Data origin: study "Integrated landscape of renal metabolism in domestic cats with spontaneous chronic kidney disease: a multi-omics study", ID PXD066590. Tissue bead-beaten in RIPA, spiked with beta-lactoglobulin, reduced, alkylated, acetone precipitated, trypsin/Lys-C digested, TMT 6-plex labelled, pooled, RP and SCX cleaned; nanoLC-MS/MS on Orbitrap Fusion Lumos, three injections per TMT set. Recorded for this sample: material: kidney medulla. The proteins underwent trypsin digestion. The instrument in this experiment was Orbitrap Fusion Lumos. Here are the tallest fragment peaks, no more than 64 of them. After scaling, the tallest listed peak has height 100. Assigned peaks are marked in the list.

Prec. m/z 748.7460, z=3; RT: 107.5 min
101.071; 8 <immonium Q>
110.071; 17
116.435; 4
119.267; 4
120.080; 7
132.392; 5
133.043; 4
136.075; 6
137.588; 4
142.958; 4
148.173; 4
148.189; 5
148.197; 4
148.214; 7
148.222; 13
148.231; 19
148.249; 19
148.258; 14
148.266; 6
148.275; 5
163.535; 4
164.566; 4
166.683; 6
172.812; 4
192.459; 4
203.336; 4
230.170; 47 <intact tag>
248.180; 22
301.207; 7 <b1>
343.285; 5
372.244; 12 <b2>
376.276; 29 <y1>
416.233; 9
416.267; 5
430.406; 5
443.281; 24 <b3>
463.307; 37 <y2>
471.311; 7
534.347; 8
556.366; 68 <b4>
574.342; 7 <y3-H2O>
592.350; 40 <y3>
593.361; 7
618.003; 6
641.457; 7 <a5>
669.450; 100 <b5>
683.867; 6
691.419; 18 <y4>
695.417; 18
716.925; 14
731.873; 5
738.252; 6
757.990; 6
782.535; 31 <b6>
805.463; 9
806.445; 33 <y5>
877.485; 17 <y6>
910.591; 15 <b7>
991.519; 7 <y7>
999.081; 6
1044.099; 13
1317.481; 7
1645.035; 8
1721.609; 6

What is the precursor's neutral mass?
2243.216 Da = 3 × (m/z − 1.00728).

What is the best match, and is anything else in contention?
[TMT6plex]-AAALLLQNDNNADVESK[TMT6plex] - confident

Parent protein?
Ankyrin 3 (ANK3, A0ABI7YPN3), residues 217 to 233.

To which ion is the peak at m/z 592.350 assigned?
The peak at m/z 592.350 comes from y3, that is, the last 3 residues (ESK), charge 1+.

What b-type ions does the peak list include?
b1, b2, b3, b4, b5, b6 and b7.